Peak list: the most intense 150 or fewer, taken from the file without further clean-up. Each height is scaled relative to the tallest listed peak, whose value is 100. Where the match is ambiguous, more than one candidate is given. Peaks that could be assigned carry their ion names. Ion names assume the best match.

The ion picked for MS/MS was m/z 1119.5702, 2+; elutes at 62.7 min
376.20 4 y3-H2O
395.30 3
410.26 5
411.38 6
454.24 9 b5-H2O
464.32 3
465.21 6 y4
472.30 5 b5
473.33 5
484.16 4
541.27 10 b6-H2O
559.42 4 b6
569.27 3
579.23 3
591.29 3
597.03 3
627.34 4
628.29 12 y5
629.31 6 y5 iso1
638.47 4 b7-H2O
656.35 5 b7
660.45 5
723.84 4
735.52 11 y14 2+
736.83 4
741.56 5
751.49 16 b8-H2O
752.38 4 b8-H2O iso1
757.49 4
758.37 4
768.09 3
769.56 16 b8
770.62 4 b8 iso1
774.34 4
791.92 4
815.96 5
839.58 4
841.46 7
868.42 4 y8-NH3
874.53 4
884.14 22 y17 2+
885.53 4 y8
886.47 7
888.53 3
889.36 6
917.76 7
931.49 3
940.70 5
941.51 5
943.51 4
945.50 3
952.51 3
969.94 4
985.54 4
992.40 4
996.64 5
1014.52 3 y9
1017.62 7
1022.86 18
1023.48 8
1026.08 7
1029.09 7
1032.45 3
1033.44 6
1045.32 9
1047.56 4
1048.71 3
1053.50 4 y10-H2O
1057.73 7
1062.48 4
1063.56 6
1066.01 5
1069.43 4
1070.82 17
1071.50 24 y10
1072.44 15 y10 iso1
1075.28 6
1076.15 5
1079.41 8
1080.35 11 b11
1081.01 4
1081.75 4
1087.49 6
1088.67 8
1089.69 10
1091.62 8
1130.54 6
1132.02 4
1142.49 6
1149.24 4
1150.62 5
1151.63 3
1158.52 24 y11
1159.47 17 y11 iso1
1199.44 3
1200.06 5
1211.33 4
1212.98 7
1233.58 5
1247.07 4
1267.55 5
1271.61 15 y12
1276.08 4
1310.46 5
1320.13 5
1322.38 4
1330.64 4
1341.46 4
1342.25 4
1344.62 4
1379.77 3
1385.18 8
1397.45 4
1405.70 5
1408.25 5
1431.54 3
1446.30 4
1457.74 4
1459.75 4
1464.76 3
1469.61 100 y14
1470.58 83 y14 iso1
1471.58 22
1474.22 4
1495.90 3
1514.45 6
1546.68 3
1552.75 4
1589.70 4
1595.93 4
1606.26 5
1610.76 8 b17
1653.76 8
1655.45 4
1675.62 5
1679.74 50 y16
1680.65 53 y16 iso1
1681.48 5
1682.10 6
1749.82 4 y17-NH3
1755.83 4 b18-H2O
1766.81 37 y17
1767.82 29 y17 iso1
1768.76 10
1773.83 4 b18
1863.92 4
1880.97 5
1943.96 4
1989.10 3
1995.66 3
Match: SGTLLSPIPTLSGEGSLYAC[Carbamidomethyl]SK
Match confidence: 99%
Modified residues: carbamidomethylation on C20
Elemental formula: C97H160N24O34S
Calculated mass: 2237.1249 Da
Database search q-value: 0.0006
Organism: Trypanosoma cruzi

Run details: The sample was prepared from Trypanosoma cruzi Dm28c. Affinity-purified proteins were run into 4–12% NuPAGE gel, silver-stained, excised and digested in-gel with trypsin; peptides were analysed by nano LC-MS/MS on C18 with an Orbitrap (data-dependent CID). Recorded for this sample: strain: Dm28c; treatment: pull-down bait TcSub2. The enzyme used for digestion was trypsin. Run on LTQ Orbitrap XL ETD. Fragments were measured at unit resolution, so match them within 0.5 m/z.